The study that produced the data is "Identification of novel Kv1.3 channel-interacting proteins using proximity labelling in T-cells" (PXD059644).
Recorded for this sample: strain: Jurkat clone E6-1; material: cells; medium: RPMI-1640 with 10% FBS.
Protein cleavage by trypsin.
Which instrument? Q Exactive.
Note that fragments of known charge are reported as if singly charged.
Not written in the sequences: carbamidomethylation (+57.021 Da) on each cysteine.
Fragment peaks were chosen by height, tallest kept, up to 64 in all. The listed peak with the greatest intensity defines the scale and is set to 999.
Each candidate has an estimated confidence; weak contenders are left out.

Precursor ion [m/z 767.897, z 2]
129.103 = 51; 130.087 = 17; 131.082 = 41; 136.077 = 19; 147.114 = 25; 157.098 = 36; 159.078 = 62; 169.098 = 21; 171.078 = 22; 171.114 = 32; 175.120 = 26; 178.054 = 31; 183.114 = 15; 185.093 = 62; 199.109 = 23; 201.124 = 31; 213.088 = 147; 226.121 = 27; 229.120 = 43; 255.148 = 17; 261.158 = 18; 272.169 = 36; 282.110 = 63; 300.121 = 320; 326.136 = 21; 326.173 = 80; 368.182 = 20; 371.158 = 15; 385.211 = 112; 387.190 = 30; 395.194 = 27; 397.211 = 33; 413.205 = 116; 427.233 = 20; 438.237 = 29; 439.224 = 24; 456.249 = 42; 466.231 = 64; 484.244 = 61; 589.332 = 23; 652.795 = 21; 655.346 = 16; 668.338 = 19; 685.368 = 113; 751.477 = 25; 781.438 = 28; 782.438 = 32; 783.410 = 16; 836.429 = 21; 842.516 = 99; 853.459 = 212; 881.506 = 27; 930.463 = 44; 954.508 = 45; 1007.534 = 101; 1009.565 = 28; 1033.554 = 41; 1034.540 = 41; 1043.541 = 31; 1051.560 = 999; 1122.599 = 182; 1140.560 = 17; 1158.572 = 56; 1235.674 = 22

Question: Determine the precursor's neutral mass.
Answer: Mass (neutral) 1533.779 Da, computed as (m/z − 1.00728) × 2.

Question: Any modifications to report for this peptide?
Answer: None.

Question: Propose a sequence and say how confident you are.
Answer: SPDLAPTPAPQSTPR, confident

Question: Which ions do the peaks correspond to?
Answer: 157.098 is a2+, 169.098 is internal AP, 171.114 is internal PT-CO, 175.120 is y1+, 185.093 is b2+, 199.109 is internal PT, 201.124 is internal DL-CO, 213.088 is internal PD, 226.121 is internal PQ, 229.120 is internal DL, 255.148 is y2-NH3+, 282.110 is b3-H2O+, 300.121 is b3+, 326.173 is internal PDL, 385.211 is a4+, 395.194 is b4-H2O+, 397.211 is internal PDLA, 413.205 is b4+, 427.233 is y8++, 456.249 is a5+, 466.231 is b5-H2O+, 484.244 is b5+, 668.338 is y6-NH3+, 685.368 is y6+, 836.429 is y8-NH3+, 853.459 is y8+, 954.508 is y9+, 1033.554 is y10-H2O+, 1034.540 is y10-NH3+, 1051.560 is y10+, 1122.599 is y11+, 1235.674 is y12+

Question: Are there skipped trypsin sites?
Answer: No, none.

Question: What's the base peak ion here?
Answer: Ion y10+ is the peak at m/z 1051.560: the last 10 residues (PTPAPQSTPR), charge 1+.

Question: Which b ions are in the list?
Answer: b2, b3, b4 and b5.